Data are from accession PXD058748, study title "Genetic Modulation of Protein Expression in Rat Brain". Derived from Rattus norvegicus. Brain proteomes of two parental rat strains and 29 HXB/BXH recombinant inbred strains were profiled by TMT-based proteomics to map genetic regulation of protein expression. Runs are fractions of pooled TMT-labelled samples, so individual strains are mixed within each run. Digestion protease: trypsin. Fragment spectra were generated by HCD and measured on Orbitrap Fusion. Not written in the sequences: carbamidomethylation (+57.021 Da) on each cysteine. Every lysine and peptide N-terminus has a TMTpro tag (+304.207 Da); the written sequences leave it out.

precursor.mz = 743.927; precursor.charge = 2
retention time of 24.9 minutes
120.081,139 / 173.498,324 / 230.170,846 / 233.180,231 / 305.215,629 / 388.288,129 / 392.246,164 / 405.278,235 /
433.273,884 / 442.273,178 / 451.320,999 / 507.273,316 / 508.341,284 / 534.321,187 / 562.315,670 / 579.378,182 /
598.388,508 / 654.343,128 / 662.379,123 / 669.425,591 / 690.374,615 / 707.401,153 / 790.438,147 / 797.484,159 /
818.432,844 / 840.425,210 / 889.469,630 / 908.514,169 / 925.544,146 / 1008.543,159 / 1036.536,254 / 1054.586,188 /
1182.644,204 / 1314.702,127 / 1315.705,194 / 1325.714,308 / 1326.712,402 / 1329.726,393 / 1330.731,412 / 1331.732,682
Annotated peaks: y1 +K 451.320; y2 +F 598.388; y3 +A 669.425; y4 +Q 797.484; y5 +Q 925.544; y6 +E 1054.586; b1 +Q 433.273; b2 +E 562.315; b3 +Q 690.374; b4 +Q 818.432; b5 +A 889.469; b6 +F 1036.536; y5-NH3 908.514; a1 405.278; a2 534.321; a3 662.379; a4 790.438; a6 1008.543; imm. F 120.081; cleaved tag 305.215
Putative peptide: QEQQAFK (99%)
Mods: only the fixed ones
Elemental formula: C54[13C]14H109N13[15N]4O19
Calculated monoisotopic mass: 1485.8437 Da
Intensity explained: 59%
Backbone bonds with an ion: 6 of 6
Species: Rattus norvegicus